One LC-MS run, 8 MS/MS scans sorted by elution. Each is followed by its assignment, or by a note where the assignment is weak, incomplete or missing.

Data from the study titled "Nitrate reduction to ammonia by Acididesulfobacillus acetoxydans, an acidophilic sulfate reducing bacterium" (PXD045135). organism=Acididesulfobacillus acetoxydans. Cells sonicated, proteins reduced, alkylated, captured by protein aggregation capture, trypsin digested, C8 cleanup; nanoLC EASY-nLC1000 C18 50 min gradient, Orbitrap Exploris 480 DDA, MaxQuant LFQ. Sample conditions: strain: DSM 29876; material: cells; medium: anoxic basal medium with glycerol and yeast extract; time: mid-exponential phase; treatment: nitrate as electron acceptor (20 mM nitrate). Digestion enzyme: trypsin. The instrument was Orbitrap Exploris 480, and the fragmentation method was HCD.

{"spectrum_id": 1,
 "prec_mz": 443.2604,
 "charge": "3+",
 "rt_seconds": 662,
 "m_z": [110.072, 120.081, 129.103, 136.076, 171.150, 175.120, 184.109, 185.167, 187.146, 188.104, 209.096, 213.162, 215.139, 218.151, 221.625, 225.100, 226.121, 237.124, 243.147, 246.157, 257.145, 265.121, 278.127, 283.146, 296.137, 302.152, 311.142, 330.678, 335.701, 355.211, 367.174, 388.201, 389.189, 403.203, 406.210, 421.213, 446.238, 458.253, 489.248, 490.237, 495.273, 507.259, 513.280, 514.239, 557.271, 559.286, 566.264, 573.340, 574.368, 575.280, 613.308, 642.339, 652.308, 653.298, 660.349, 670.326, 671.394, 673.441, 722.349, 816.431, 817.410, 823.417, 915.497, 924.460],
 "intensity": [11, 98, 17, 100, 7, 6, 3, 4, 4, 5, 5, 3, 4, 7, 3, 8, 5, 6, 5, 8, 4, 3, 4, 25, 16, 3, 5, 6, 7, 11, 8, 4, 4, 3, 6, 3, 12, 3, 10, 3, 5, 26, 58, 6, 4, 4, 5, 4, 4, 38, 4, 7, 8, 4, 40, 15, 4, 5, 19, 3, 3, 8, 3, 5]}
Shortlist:
1. VVTLVEKSPEAR	strong, 90%
Peak labels:
171.150 → a2+
175.120 → y1+
188.104 → y3++
246.157 → y2+
458.253 → y8++
559.286 → y5+
816.431 → y7+
915.497 → y8+
Probably mixed in: NKYTYFASHAK/3 at m/z 443.89, with y2+ 218.151, b2+ 243.147, y3+ 355.211, b3+ 406.210, b4+ 507.259, y5+ 513.280, y6+ 660.349, b5+ 670.326, y7+ 823.417, y8+ 924.460

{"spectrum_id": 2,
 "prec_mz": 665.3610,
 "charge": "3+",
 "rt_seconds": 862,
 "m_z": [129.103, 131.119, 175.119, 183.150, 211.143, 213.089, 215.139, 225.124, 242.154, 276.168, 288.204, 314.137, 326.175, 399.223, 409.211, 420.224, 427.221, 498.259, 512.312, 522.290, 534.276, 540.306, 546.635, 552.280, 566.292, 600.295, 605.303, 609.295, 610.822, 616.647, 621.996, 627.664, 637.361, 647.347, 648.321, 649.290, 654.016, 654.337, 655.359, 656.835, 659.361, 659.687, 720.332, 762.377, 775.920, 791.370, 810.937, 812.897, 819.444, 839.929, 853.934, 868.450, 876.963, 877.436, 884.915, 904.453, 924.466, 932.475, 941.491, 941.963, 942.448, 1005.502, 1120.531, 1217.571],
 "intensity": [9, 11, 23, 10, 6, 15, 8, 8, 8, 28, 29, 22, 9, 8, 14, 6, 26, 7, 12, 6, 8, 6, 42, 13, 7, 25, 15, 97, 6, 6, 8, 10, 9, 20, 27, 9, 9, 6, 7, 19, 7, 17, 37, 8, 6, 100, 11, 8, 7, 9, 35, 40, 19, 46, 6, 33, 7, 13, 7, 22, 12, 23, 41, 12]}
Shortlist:
1. LQDSLQSLRHNREELR	strong, 90%
Peak labels:
175.119 → y1+
225.124 → b2-NH3+
242.154 → b2+
288.204 → y2+
546.635 → y13+++
627.664 → y15+++
655.359 → y10++
659.361 → prec-H2O+++
659.687 → prec-NH3+++
775.920 → y12++
810.937 → y13-NH3++
819.444 → y13++
853.934 → b14++
868.450 → b8-NH3+
876.963 → y14++
932.475 → y15-NH3++
Probably mixed in: LPDTIADNASSAR/2 at m/z 665.84, with b2+ 211.143, b3+ 326.175, y4+ 420.224, b4+ 427.221, b5+ 540.306, y6+ 605.303, y7+ 720.332, y8+ 791.370, y9+ 904.453, y10+ 1005.502, y11+ 1120.531, y12+ 1217.571

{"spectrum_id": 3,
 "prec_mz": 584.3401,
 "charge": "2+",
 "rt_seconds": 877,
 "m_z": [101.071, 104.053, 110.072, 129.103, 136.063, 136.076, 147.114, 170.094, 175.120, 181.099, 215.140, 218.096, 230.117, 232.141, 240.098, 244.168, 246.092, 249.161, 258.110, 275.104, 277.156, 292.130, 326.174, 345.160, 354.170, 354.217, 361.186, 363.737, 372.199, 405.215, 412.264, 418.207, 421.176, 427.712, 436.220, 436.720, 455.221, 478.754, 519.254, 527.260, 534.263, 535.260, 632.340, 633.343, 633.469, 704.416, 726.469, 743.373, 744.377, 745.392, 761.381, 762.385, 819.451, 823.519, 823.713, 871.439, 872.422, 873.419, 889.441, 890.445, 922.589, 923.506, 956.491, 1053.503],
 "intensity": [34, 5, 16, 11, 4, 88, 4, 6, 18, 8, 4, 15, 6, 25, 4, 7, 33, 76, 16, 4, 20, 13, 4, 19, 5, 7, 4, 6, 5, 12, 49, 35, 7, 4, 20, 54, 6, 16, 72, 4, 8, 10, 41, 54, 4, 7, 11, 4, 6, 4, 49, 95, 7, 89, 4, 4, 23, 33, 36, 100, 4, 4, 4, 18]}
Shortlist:
1. NMVPPVKINR	strong, 90%
Peak labels:
104.053 → imm. M
175.120 → y1+
218.096 → a2+
246.092 → b2+
345.160 → b3+
363.737 → y6++
412.264 → y7++
726.469 → y6+
823.519 → y7+
922.589 → y8+
Probably mixed in: LYQEITGEGR/2 at m/z 583.30, with y2+ 232.141, b2+ 277.156, y3+ 361.186, b3+ 405.215, y4+ 418.207, y5+ 519.254, b4+ 534.263, y6+ 632.340, y7+ 761.381, y8+ 889.441

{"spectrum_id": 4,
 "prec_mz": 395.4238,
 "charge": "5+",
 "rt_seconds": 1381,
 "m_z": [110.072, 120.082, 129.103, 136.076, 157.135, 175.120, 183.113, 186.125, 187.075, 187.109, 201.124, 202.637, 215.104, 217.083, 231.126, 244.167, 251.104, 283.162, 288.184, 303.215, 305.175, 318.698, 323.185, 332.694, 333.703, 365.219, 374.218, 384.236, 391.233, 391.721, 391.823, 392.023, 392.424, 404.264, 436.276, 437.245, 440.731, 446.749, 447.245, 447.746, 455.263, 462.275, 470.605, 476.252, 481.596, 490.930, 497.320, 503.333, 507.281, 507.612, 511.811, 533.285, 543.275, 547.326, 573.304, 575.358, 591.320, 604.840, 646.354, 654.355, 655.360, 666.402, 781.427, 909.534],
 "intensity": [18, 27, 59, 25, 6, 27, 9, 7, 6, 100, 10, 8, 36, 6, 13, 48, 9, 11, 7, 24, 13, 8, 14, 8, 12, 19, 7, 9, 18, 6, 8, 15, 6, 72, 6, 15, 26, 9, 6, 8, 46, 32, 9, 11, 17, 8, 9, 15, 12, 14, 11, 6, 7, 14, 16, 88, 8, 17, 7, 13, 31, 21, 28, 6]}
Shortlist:
1. GKHIEVTDALKDYVTKR	very strong, 99%
Peak labels:
110.072 → imm. H
136.076 → imm. Y
175.120 → y1+
183.113 → int VT-H2O
186.125 → b2+
201.124 → int VT
202.637 → y3++
217.083 → int TD
283.162 → b5++
303.215 → y2+
305.175 → b3-H2O+
323.185 → b3+
332.694 → b6++
333.703 → y5++
365.219 → y9+++
374.218 → b7-H2O++
391.823 → prec-H2O^5
392.023 → prec-NH3^5
404.264 → y3+
437.245 → y11+++
440.731 → b8++
446.749 → y7-NH3++
455.263 → y7++
476.252 → b9++
490.930 → b13+++
503.333 → y4+
511.811 → y8++
547.326 → y9++
604.840 → y10++
646.354 → y11-H2O++
654.355 → b12++
655.360 → y11++
666.402 → y5+
781.427 → y6+

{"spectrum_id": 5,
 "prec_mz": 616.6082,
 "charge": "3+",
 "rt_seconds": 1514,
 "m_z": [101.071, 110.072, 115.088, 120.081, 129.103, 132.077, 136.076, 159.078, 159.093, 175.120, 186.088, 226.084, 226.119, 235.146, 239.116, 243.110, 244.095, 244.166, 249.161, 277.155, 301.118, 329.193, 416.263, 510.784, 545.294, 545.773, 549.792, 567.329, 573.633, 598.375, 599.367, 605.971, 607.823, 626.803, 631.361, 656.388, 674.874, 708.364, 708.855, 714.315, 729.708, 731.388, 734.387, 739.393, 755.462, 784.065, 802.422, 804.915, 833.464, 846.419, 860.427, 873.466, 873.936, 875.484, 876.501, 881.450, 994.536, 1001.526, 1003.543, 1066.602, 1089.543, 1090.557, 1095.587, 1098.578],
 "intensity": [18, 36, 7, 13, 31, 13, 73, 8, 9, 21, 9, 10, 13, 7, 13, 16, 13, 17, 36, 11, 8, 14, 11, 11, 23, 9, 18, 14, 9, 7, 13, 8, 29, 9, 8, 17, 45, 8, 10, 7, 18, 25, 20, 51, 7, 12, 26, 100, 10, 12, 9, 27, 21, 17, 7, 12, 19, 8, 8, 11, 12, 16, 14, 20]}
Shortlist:
1. GTYVMM(+15.99)FDHYEDVPK	very weak, 30%
2. GTYVM(+15.99)MFDHYEDVPK	very weak, 30%
The doubt is over which residue is modified.
Peak labels (first sequence):
110.072 → imm. H
120.081 → imm. F
129.103 → y1-H2O+
136.076 → imm. Y
159.078 → b2+
244.166 → y2+
714.315 → y11++

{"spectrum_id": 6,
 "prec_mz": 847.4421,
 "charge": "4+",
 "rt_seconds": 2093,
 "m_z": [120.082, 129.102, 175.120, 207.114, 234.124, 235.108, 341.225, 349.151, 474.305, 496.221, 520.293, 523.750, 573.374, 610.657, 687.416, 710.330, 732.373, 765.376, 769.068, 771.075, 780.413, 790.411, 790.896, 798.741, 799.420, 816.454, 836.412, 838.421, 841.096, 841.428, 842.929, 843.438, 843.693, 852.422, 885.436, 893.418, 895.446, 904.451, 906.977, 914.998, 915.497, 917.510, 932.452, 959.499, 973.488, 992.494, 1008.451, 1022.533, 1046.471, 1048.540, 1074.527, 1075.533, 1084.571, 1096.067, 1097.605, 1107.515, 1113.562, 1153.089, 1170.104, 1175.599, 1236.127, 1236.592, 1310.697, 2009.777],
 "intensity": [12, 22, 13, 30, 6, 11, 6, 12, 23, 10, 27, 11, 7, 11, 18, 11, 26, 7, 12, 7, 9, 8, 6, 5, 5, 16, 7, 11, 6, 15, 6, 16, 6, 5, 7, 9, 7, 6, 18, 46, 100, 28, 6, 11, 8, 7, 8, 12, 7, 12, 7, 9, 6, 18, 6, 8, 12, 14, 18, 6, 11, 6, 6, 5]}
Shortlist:
1. ILNMHGHENPYLLHKELGELMTENVTVVR	strong, 90%
Peak labels:
175.120 → y1+
341.225 → b3+
474.305 → y4+
523.750 → b9++
573.374 → y5+
687.416 → y6+
780.413 → b20+++
790.896 → y27++++
799.420 → y7-NH3+
816.454 → y7+
842.929 → prec-H2O++++
904.451 → a8+
917.510 → y8+
932.452 → b8+
1046.471 → b9+
1048.540 → y9+
1113.562 → b19++
1170.104 → b20++
Probably mixed in: SFNFVDPRPYIKDINPDFPTR/3 at m/z 846.77, with b2+ 235.108, b3+ 349.151, b4+ 496.221, y4+ 520.293, y6+ 732.373, y8+ 959.499, y9+ 1074.527

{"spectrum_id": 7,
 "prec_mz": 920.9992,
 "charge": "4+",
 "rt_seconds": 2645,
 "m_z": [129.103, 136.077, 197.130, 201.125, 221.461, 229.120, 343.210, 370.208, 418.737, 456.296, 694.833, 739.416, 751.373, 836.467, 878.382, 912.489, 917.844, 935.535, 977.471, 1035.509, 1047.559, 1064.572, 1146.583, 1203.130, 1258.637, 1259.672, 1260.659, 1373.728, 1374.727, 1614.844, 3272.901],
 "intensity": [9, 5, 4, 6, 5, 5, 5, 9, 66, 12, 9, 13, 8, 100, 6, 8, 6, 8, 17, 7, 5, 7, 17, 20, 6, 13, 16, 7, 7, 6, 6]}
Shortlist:
1. TPDGQHLEVPADQIITYGKDLLIVEVPPADIPAR	strong, 90%
Peak labels:
136.077 → imm. Y
197.130 → int VP
201.125 → int EV-CO
229.120 → int EV
343.210 → y3+
370.208 → y7++
418.737 → y8++
456.296 → y4+
694.833 → b13++
739.416 → y7+
751.373 → b14++
836.467 → y8+
935.535 → y9+
977.471 → b9+
1047.559 → y10-NH3+
1064.572 → y10+
1146.583 → b21++
1203.130 → b22++
1259.672 → b23++
1373.728 → b25++
1614.844 → b15+

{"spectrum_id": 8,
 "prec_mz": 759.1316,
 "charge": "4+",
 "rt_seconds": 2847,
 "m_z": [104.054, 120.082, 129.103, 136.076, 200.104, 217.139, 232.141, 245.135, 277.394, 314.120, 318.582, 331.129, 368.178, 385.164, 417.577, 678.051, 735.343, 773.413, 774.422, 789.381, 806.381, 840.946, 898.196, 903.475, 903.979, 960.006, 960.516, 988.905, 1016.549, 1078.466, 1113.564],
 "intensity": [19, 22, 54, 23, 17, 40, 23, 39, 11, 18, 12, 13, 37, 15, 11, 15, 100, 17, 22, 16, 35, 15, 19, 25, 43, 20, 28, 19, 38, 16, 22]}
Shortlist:
1. QAMAYMLDEDTVKKLFETIAPQYDGR	weak, 60%
Peak labels:
104.054 → imm. M
120.082 → imm. F
136.076 → imm. Y
200.104 → b2+
232.141 → y2+
314.120 → b3-NH3+
368.178 → y6++
735.343 → y6+
806.381 → y7+